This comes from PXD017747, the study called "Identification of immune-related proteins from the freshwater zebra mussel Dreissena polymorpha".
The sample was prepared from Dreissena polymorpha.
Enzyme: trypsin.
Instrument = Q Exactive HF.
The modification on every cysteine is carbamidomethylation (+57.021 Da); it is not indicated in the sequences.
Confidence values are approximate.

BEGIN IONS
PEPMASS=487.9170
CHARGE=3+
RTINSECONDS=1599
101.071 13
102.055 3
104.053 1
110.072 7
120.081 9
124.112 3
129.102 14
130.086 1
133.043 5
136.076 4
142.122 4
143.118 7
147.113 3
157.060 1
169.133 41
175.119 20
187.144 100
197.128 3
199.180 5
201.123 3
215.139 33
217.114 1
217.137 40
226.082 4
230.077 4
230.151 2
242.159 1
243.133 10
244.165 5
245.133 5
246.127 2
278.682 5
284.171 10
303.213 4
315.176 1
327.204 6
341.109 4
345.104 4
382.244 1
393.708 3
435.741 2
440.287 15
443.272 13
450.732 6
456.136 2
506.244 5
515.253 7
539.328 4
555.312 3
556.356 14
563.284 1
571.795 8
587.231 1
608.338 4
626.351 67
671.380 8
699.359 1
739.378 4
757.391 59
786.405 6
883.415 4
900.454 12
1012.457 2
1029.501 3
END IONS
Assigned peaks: 175.119 y1 +R, 129.102 b2^2 +KK, 556.356 b5 +VAE, 278.682 b5^2, 671.380 b6 +N(deam), 786.405 b7 +D, 393.708 b7^2, 539.328 b5-NH3, 102.055 Imm-E
Hits:
  KKVAEN(deam)DWLSDR - 35%
  anything else - 65%
Measured neutral mass: 1460.729 Da